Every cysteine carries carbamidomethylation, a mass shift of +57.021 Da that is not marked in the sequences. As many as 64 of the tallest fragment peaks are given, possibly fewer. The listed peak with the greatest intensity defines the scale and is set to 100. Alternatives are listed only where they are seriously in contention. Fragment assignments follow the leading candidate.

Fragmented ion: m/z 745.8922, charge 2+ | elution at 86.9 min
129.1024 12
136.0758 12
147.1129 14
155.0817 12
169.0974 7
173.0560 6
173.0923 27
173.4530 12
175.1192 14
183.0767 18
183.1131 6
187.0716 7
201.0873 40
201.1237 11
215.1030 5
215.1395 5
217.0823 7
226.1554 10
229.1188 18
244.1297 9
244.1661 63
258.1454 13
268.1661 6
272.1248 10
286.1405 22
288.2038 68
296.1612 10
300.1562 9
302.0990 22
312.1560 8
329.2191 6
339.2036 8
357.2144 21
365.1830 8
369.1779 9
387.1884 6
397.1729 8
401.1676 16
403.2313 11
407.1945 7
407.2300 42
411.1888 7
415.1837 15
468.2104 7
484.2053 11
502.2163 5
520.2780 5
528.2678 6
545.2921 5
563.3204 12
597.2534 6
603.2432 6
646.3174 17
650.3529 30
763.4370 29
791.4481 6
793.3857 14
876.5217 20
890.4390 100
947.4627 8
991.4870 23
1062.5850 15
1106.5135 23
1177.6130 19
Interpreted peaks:
129.1024: y1-H2O
136.0758: immonium Y
147.1129: y1
173.0923: a2
183.0767: b2-H2O
201.0873: b2
226.1554: y2-H2O
244.1297: SGV internal
244.1661: y2
258.1454: ISG internal
286.1405: LDG internal
296.1612: b3-H2O
300.1562: ALD internal
302.0990: DGE internal
357.2144: ISGV internal
407.1945: SGVY internal
407.2300: y3
411.1888: b4-H2O
415.1837: LDGE internal
468.2104: b5-H2O
563.3204: y5
597.2534: b6-H2O
650.3529: y6
763.4370: y7
876.5217: y8
1062.5850: y10
1177.6130: y11
Proposed peptide: EALDGEIISGVYPK (near certain, 99%)
Theoretical neutral mass: 1489.7664 Da; Mass error: +2.3 ppm; Explained intensity: 50%; From protein: inorganic diphosphatase (HMPREF0397_1038, D5RCV3); Position in protein: 149-162; Species: Fusobacterium nucleatum; Measured neutral mass: 1489.770 Da; Residues whose order the peaks leave open: E1-A2, G5-E6, G10-V11

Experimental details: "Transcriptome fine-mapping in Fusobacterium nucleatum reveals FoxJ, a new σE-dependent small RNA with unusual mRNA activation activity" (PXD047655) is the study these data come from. The origin of the sample is Fusobacterium nucleatum subsp. nucleatum ATCC 23726. The sample: strain: ATCC 23726; material: cells; genome: NZ_CP028109.1. The proteins were cleaved with trypsin. The measurements used Orbitrap Fusion as the mass spectrometer and HCD for fragmentation.